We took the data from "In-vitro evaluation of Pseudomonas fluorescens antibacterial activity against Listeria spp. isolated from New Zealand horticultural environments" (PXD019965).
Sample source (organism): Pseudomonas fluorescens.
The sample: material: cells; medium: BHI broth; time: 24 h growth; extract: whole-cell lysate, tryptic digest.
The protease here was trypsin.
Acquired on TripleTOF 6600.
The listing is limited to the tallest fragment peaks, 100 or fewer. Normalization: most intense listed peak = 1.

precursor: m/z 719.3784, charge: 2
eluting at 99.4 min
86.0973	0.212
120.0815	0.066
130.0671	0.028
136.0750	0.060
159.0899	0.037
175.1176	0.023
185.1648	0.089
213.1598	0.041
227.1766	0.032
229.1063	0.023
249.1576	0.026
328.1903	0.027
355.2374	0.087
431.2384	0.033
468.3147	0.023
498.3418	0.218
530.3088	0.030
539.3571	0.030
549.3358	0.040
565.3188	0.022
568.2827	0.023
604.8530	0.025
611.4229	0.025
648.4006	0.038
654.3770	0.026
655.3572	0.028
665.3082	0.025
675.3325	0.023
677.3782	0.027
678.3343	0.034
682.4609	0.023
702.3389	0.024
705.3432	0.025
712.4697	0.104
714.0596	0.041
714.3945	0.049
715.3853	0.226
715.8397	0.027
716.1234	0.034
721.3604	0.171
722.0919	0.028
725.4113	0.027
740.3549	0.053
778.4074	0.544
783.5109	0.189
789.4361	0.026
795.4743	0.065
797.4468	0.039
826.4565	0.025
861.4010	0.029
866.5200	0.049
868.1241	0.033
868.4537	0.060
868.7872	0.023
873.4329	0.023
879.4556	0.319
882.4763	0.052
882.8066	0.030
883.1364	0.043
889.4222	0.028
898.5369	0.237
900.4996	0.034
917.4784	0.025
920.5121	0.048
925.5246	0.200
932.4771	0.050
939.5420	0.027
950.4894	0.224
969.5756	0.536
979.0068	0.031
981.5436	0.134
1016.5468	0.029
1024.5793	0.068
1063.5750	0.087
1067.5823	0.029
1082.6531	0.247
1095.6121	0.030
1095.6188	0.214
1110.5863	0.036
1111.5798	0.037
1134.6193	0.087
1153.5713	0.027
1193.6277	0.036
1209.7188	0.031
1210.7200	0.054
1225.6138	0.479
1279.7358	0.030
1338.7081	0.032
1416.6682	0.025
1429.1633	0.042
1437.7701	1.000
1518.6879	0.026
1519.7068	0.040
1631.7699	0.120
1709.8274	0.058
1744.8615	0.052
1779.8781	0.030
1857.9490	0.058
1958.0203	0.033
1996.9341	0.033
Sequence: VLDEDAFVAFLAK, fairly high, 90%
Formula: C68H104N14O20
Share of listed intensity explained: 28%
Bonds covered: 8 of 12
Organism: Pseudomonas fluorescens
Stretches of unproven order: A9-K13
Labelled peaks: 86.0973 [immonium L/I], 120.0815 [immonium F], 185.1648 [a2], 213.1598 [b2], 328.1903 [b3], 549.3358 [y5], 648.4006 [y6], 795.4743 [y7], 866.5200 [y8], 889.4222 [b8], 981.5436 [y9], 1110.5863 [y10], 1111.5798 [y10 M+1], 1225.6138 [y11], 1338.7081 [y12], 1437.7701 [parent]
Probably mixed in: LLQLADATLPLLR, charge 2, m/z 718.94; its peaks: 175.1176 [y1], 227.1766 [b2], 355.2374 [b3], 498.3418 [y4], 539.3571 [b5], 611.4229 [y5], 712.4697 [y6], 783.5109 [y7], 898.5369 [y8], 969.5756 [y9], 1082.6531 [y10], 1210.7200 [y11]